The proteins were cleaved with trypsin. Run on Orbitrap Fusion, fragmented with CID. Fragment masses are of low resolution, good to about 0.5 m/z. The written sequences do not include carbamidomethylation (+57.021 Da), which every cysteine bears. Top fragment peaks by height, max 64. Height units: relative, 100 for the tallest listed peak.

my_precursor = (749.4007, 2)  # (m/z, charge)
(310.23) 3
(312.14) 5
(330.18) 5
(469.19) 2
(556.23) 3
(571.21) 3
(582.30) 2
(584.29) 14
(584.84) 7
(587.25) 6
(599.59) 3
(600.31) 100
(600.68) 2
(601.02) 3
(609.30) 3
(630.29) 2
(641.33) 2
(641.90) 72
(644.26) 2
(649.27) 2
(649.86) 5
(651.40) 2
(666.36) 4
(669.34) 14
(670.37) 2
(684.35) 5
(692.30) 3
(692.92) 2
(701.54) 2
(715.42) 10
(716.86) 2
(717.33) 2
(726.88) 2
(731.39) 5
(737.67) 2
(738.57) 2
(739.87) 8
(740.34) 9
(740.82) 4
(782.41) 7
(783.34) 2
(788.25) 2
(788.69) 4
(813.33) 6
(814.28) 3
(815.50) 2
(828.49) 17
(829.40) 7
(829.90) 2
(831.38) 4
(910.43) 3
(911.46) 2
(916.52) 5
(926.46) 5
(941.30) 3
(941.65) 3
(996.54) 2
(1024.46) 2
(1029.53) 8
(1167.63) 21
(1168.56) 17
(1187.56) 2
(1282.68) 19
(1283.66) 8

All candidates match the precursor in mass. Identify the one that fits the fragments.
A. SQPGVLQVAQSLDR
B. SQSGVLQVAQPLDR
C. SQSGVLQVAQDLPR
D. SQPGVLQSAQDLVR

The answer is SQPGVLQSAQDLVR, option D. Counting the matched b and y ions gives 7 for A, 3 for B, 3 for C and 10 for D.

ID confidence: near certain
Fragment ions: y12²⁺ at 641.90; y11-H2O at 1167.63; y12 at 1282.68; y11-H2O M+1 at 1168.56; y11-H2O²⁺ at 584.29; precursor-H2O²⁺ at 740.34; y9 at 1029.53; y12 M+1 at 1283.66; y6-NH3 at 684.35; y8 at 916.52; b7-H2O at 692.30; b5 at 469.19; y6 at 701.54; b6 at 582.30; b10 at 996.54; y5 at 630.29